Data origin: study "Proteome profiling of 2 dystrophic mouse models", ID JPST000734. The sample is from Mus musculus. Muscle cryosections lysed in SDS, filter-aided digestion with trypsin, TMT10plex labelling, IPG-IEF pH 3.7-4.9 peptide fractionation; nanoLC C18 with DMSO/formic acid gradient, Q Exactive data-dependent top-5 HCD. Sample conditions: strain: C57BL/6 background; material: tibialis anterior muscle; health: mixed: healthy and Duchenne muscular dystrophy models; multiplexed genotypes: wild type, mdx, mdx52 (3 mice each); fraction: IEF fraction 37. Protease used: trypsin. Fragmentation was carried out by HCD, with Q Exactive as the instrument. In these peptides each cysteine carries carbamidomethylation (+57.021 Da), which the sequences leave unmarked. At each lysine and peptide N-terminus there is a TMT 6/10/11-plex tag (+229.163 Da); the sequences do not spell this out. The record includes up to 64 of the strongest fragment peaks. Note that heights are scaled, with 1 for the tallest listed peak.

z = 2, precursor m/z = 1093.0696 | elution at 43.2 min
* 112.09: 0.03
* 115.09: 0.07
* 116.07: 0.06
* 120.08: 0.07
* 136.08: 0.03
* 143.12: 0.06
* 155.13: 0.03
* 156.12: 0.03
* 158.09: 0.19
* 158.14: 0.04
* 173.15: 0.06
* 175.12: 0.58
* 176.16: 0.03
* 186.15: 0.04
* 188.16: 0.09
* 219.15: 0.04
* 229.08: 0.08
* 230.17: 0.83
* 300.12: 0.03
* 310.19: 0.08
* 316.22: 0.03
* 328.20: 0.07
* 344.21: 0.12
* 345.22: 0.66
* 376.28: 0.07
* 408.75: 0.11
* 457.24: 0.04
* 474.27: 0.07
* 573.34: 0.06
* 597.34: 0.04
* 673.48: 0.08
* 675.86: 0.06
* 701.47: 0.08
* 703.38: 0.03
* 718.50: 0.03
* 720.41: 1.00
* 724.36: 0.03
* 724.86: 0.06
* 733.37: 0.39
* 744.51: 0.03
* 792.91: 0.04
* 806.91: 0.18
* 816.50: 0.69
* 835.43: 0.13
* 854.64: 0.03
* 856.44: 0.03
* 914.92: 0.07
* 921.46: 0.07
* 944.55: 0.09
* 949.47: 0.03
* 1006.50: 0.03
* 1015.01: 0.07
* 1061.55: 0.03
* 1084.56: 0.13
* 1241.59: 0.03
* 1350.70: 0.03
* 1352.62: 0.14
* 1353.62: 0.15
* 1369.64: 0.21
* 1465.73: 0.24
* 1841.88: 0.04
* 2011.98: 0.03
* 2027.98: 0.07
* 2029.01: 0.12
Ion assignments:
175.12 y1 +R
345.22 y3 +GL
474.27 y4 +E
573.34 y5 +V
720.41 y6 +F
835.43 y7 +D
1241.59 y11
1369.64 y12 +Q
921.46 y14 2+ +KD
344.21 b1 +N
701.47 b2 +K
816.50 b3 +D
944.55 b4 +Q
1350.70 b8
675.86 b8 2+
1465.73 b9 +D
733.37 b9 2+
806.91 b10 2+ +F
856.44 b11 2+ +V
949.47 b13 2+ +EG
158.09 y1-NH3
328.20 y3-NH3
457.24 y4-NH3
703.38 y6-NH3
1352.62 y12-NH3
724.36 b9-H2O 2+
724.86 b9-NH3 2+
316.22 a1
673.48 a2
1084.56 parent-NH3 2+
112.09 imm. R-NH3
120.08 imm. F
136.08 imm. Y
230.17 tag ion
1353.62 y12-NH3 isotope
Leading candidate: NKDQGGYEDFVEGLR
How sure: 99%
Alternative assignments: nothing close
Chemical formula: C90[13C]8H151N23[15N]2O31
Precursor mass error: +1.4 ppm
Explained intensity: 82%
Cleavages seen: 11 of 14
Protein: Myosin light chain 1/3, skeletal muscle isoform (Myl1, P05977)
Residues: 117-131
Termini: one end was not made by the enzyme